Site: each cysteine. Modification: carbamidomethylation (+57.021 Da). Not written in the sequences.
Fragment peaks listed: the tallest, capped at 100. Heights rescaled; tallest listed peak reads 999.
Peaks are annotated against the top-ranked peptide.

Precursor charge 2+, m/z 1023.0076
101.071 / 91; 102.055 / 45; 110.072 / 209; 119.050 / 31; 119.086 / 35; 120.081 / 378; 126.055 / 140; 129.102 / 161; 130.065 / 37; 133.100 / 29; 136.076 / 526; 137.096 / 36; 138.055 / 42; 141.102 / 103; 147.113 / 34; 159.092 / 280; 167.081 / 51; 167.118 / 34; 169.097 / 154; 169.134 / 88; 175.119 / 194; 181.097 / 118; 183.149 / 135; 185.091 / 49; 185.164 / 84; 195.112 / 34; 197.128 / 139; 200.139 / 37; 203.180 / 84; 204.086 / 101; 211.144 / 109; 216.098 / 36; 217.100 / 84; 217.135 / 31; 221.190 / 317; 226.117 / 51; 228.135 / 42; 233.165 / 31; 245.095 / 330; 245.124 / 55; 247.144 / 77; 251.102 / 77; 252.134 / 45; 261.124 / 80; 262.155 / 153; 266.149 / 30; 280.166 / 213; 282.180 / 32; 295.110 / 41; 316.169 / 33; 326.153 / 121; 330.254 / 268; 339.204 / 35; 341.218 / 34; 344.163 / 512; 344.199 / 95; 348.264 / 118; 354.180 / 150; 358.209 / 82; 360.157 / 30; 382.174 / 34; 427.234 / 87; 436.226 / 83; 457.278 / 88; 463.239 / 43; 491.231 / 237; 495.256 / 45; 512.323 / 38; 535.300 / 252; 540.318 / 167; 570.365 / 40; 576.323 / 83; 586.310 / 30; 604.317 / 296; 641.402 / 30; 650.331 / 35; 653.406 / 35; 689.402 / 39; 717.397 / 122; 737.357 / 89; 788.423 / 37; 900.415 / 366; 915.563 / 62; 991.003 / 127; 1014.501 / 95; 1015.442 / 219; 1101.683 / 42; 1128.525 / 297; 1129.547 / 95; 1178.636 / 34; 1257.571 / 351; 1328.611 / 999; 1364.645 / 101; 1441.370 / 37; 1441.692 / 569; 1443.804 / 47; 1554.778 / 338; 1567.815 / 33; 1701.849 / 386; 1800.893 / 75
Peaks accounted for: 1328.611 -> y11+, 1441.692 -> y12+, 136.076 -> Imm-Y, 344.163 -> b3+, 1701.849 -> y14+, 120.081 -> Imm-F, 900.415 -> y7+, 1257.571 -> y10+, 1554.778 -> y13+, 245.095 -> b2+, 1128.525 -> y9+, 604.317 -> b5+, 535.300 -> y4+, 491.231 -> b4+, 1015.442 -> y8+, 280.166 -> b3-CH4SO+, 175.119 -> y1+, 540.318 -> b5-CH4SO+, 197.128 -> internal PV, 991.003 -> prec-CH4SO++, 717.397 -> b6+, 326.153 -> b3-H2O+, 181.097 -> b2-CH4SO+, 1014.501 -> prec-NH3++, 344.199 -> internal PVF, 737.357 -> y6+, 169.134 -> internal PV-CO, 457.278 -> internal PVFL, 427.234 -> b4-CH4SO+, 217.100 -> a2+, 576.323 -> a5+, 436.226 -> y3+, 247.144 -> internal VF, 251.102 -> internal YS, 1800.893 -> y15+, 102.055 -> Imm-E, 463.239 -> a4+, 570.365 -> internal PVFLI, 689.402 -> a6+, 788.423 -> b7+, 650.331 -> y5+, 316.169 -> a3+, 641.402 -> internal PVFLIA, 586.310 -> b5-H2O+
Leading candidate: M(ox)PVFLIAELDYSDVNFR
Estimated probability: 99%
Competing matches: -
Modified residues: oxidation on M1 | Molecular formula: C94H141N21O28S | Mass error: +1.5 ppm | Backbone bonds with an ion: 14 of 16 | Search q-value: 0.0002 | Measured neutral mass: 2044.001 Da | Order not fixed by the main ion series: M1-P2, N15-F16

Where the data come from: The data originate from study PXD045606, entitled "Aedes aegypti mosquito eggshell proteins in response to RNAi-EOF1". Sample from Aedes aegypti aegypti. Sample details: material: eggshell from mature ovarian follicles; extract: 6 M guanidine hydrochloride extraction, gel band; time: 4 days after blood meal. The digest was prepared with trypsin. Recorded on Q Exactive Plus.